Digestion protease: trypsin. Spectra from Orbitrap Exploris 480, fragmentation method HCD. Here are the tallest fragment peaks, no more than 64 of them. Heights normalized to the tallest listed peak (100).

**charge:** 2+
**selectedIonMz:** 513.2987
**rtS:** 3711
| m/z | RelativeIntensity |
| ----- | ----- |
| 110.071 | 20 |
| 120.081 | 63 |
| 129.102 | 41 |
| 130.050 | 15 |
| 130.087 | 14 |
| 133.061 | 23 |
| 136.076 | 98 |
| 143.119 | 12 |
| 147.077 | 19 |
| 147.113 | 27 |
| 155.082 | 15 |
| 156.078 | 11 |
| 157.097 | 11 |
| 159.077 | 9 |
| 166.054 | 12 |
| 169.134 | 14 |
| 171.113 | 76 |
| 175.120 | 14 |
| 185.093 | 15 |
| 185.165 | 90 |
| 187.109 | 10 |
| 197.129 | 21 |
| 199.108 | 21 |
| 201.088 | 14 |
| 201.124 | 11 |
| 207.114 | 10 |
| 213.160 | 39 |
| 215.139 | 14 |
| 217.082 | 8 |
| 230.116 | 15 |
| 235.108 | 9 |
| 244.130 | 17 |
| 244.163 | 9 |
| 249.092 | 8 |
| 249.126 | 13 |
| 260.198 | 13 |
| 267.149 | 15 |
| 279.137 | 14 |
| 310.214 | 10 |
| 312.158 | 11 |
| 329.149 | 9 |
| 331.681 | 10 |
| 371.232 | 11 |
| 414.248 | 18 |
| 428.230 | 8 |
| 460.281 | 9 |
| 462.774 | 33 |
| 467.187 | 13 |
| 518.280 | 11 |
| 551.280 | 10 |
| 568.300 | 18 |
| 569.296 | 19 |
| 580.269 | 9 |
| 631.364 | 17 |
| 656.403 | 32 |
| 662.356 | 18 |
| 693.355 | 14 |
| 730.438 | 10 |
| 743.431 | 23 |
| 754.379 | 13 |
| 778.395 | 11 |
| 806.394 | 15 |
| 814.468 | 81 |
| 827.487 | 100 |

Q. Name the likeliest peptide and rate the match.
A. TPPVIEELK (confidence 0.99)

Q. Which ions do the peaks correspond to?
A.
147.113  y1
260.198  y2
518.280  y4
631.364  y5
730.438  y6
827.487  y7
414.248  y7++
462.774  y8++
199.108  b2
129.102  y1-H2O
130.087  y1-NH3
371.232  y3-H2O
171.113  a2
310.214  int(PVI)
568.300  int(PVIEE)

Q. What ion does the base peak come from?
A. The peak at m/z 827.487 is assigned to y7, which represents the last 7 residues (PVIEELK), charge 1+.

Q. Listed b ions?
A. b2.